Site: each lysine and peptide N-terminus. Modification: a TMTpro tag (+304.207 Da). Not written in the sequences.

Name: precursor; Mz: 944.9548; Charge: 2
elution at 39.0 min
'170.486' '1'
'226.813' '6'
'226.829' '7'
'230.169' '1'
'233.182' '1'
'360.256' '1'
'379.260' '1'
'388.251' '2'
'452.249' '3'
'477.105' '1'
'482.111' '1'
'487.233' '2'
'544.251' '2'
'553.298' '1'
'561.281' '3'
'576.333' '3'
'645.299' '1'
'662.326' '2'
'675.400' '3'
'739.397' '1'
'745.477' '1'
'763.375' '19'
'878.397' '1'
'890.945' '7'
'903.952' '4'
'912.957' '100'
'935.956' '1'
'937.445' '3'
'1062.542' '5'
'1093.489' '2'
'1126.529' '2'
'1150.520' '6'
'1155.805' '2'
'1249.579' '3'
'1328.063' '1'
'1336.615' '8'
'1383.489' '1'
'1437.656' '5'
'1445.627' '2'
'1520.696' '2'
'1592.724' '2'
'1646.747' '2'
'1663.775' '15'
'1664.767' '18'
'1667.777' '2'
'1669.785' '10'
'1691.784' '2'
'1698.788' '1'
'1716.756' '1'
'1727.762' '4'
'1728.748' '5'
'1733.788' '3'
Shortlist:
1) M(+15.99)TSVGSQDTTGPMTR	high, 99%
Mass error: -2.1 ppm
Share of listed intensity explained: 61%
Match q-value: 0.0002
Residues whose order the peaks leave open: S6-Q7, G11-R15
Labelled peaks: 452.25 is b(1)+ | 487.23 is y(4)-NH3+ | 544.25 is y(5)-NH3+ | 553.30 is b(2)+ | 561.28 is y(5)+ | 576.33 is b(3)-CH4SO+ | 645.30 is y(6)-NH3+ | 662.33 is y(6)+ | 675.40 is b(4)-CH4SO+ | 739.40 is b(4)+ | 763.38 is y(7)+ | 878.40 is y(8)+ | 912.96 is p-CH4SO++ | 935.96 is p-H2O++ | 1062.54 is b(8)-CH4SO+ | 1093.49 is y(10)+ | 1126.53 is b(8)+ | 1150.52 is y(11)+ | 1249.58 is y(12)+ | 1336.62 is y(13)+ | 1437.66 is y(14)+

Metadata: Digestion enzyme: trypsin. The instrument in this experiment was Orbitrap Fusion Lumos.